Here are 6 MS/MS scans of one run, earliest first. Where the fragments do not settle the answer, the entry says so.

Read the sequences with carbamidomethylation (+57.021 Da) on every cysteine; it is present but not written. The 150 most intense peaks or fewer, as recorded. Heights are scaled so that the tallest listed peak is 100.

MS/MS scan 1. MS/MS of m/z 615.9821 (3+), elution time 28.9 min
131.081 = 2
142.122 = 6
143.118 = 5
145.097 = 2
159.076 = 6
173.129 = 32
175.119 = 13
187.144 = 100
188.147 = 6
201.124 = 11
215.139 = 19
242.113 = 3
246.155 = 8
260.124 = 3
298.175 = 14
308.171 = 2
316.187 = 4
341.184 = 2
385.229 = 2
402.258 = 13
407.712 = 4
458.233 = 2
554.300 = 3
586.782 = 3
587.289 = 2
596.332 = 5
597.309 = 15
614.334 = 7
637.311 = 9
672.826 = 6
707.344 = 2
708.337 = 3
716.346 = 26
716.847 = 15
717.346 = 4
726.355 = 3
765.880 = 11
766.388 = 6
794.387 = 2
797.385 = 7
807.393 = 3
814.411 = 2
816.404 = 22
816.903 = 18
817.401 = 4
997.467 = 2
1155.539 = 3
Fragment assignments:
175.119,y1+ +R
246.155,y2+ +A
586.782,y11++
637.311,y12++ +T
672.826,y13++ +A
716.346,y14++ +S
765.880,y15++ +V
816.404,y16++ +T
215.139,b2+ +TI
316.187,b3+ +T
997.467,y9-NH3+
1155.539,y11-NH3+
707.344,y14-H2O++
807.393,y16-H2O++
298.175,b3-H2O+
187.144,a2+
131.081,int SA-CO
159.076,int SA
173.129,int TV-CO
201.124,int TV
242.113,int SAT-H2O
260.124,int SAT
188.147,a2+ iso1
587.289,y11++ iso1
716.847,y14++ iso1
717.346,y14++ iso2
766.388,y15++ iso1
816.903,y16++ iso1
817.401,y16++ iso2
Top candidate: TITVSATGTVEAEPDQAR (confidence 55%); else none of these (confidence 45%)

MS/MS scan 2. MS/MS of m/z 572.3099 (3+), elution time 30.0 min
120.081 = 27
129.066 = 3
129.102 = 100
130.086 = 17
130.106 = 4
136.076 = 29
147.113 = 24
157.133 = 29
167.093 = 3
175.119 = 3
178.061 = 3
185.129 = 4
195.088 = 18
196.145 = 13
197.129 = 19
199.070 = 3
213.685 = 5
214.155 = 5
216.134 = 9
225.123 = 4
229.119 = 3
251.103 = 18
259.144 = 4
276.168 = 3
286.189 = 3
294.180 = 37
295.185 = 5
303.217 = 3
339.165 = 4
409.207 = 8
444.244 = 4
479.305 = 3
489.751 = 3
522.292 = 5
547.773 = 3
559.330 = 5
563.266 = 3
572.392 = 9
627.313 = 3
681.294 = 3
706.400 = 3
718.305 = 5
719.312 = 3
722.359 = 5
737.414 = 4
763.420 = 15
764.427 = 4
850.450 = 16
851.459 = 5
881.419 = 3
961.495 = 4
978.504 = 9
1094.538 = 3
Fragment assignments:
147.113,y1+ +K
294.180,y2+ +F
409.207,y3+ +D
522.292,y4+ +L
737.414,y6+ +SK
185.129,b2+ +AL
978.504,b9+
489.751,b9++
129.102,y1-H2O+
130.086,y1-NH3+
276.168,y2-H2O+
157.133,a2+
444.244,int DLSK
120.081,Imm-F
130.106,y1-H2O+ iso1
295.185,y2+ iso1
Top candidate: ALKGHQDDLSKLDFK (confidence 90%)
Order not shown by the fragments: A1-L2, K3-L9, S10-K11

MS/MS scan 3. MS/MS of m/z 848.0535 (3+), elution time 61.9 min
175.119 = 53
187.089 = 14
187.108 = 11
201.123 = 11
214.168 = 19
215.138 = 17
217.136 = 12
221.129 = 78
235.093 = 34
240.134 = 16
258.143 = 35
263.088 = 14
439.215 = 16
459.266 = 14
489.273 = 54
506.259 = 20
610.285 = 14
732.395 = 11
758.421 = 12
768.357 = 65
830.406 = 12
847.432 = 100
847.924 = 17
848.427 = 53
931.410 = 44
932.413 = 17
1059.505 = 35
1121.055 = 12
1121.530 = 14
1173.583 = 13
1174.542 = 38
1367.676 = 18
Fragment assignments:
439.215,y3+ +YEK
610.285,y5+ +GN
768.357,y7+ +GT
931.410,y8+ +Y
1059.505,y9+ +K
1174.542,y10+ +D
506.259,b4+
258.143,y2-H2O+
221.129,a2+
932.413,y8+ iso1
Top candidate: TFKELMESTDWDKYGTGNYEK (confidence 90%)
Order not shown by the fragments: T1-E4, L5-W11, G15-T16, G17-N18, Y19-K21

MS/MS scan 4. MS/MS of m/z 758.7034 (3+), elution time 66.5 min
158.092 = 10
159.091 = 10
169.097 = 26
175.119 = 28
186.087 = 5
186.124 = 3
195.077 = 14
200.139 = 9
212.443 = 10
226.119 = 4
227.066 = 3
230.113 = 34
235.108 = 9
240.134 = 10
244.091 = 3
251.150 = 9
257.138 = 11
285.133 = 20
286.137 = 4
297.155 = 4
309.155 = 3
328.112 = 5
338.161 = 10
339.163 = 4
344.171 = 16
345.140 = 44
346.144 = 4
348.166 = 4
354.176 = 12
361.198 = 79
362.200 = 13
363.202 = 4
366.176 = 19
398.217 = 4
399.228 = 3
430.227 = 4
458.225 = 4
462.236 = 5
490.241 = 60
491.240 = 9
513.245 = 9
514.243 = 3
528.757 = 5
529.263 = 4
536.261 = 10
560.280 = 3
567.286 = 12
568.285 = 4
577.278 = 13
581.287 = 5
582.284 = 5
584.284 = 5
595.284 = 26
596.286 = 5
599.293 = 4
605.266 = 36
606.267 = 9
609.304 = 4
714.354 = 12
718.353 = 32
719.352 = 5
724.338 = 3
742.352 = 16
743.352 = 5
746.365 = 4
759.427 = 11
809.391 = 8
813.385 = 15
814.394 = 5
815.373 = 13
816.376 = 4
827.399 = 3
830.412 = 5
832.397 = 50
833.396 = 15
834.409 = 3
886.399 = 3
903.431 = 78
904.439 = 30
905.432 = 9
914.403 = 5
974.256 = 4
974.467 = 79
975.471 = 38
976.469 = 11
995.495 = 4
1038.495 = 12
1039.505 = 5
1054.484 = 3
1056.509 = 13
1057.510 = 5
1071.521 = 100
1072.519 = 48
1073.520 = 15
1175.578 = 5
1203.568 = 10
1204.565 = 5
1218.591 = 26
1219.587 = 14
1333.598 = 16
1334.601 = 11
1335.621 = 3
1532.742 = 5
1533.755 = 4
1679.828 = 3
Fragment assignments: none made
Top candidate: unassigned

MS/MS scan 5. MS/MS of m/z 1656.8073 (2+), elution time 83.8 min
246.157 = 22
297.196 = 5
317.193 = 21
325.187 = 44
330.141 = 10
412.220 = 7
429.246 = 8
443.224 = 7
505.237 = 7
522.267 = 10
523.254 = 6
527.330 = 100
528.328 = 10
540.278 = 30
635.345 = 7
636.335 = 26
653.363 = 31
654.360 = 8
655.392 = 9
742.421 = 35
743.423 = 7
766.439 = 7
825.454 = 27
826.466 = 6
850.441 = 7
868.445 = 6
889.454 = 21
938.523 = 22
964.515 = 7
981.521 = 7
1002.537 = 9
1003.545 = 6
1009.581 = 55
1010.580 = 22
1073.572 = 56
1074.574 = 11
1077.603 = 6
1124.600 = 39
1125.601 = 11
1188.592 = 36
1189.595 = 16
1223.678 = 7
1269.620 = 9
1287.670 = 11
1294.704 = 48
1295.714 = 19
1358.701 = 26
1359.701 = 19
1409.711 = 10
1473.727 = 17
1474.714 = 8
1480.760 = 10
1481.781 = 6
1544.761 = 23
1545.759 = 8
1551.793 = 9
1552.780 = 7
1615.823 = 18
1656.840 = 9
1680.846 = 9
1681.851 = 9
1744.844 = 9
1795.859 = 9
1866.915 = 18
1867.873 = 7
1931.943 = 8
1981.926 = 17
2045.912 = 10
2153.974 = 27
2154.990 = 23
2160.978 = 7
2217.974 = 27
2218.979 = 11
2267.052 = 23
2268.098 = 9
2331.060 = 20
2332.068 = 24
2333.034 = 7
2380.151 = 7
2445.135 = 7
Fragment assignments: none made
Top candidate: unknown

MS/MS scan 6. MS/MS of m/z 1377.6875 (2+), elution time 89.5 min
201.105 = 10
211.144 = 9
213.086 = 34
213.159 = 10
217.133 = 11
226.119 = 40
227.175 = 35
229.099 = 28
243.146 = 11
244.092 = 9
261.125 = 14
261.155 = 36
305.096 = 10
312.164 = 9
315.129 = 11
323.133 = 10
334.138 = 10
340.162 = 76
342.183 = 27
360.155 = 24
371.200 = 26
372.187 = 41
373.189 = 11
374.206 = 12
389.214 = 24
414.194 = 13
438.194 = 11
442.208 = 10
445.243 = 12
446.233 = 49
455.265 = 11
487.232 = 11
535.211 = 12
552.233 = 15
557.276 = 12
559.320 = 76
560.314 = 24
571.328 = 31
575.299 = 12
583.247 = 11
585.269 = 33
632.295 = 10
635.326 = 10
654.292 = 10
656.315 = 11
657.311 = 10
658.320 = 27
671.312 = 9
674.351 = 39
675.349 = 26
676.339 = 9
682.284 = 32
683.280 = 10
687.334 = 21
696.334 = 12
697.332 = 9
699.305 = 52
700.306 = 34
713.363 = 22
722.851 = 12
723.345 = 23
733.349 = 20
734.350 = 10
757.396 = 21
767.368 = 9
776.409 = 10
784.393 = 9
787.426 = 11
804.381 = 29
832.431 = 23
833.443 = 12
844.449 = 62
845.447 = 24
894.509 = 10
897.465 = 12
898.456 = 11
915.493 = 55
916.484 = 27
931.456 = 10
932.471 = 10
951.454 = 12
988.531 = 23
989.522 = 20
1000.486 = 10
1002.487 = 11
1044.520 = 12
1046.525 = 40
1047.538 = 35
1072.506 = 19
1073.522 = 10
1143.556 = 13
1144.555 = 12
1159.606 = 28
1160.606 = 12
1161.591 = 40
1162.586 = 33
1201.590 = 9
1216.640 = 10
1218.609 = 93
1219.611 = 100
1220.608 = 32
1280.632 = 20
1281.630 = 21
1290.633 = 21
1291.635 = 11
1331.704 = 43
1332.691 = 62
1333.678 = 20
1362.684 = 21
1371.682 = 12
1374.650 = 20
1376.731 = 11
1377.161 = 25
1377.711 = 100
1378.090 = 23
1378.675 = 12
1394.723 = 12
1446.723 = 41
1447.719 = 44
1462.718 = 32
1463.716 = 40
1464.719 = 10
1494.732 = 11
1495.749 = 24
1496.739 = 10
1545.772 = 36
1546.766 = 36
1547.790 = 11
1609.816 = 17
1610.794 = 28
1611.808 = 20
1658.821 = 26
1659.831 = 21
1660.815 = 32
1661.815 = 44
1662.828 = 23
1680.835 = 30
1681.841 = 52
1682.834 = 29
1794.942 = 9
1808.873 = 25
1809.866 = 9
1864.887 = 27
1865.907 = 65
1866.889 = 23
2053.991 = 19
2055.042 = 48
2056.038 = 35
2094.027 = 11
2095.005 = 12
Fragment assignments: none made
Top candidate: no reliable match

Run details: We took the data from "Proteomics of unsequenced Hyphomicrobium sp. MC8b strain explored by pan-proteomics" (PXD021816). Source organism: Hyphomicrobium sp. MC8b. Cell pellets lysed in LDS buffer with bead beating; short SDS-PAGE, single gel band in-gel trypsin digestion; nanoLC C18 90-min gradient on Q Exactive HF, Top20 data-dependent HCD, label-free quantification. Conditions of this sample: strain: MC8b; material: cells; medium: mineral minimal medium; time: exponential phase; genome: PRJEB40967. The proteins were cleaved with trypsin. MS instrument: Q Exactive HF.